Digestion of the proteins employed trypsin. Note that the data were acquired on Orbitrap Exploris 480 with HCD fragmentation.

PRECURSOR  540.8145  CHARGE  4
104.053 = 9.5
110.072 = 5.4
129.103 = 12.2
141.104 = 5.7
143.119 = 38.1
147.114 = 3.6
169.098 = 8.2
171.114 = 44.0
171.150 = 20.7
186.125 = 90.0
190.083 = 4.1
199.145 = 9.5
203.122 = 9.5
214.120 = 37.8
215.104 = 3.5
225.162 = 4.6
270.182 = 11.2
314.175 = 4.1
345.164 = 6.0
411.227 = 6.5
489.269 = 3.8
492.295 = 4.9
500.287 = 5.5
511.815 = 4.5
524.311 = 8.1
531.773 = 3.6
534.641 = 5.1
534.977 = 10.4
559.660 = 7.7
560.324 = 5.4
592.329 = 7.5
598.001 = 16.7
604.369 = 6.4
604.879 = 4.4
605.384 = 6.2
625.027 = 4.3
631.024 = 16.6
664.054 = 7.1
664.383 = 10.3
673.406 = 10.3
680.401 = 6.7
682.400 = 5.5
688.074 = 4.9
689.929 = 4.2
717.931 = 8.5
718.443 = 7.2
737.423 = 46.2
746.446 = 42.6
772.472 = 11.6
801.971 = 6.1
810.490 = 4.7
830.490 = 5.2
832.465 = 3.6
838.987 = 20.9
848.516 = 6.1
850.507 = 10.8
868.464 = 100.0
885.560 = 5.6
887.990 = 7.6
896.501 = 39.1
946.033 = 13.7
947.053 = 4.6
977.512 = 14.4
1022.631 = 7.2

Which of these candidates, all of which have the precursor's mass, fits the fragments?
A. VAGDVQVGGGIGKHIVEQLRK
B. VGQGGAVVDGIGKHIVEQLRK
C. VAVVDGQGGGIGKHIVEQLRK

The answer is C, VAVVDGQGGGIGKHIVEQLRK. Tally of matched b and y ions: 10 for A, 6 for B and 17 for C.

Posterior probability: 99%
Annotated peaks:
147.11: y1
673.41: y5
772.47: y6
885.56: y7
1022.63: y8
511.82: y8^2
604.37: y10^2
717.93: y13^2
746.45: y14^2
838.99: y16^2
559.66: y16^3
896.50: y17^2
598.00: y17^3
946.03: y18^2
631.02: y18^3
664.05: y19^3
171.11: b2
270.18: b3
129.10: y1-H2O
801.97: y15-NH3^2
887.99: y17-NH3^2
143.12: a2
171.15: int. VV-CO
186.13: int. GK
199.15: int. VV
215.10: int. VD
314.18: int. VVD
110.07: immonium H
664.38: y19^3 13C
Probable second peptide in the scan: NVMGGVLYTK/2 at m/z 541.29, with b2 214.12, y3 411.23, y4 524.31, y6 680.40, y7 737.42, y8 868.46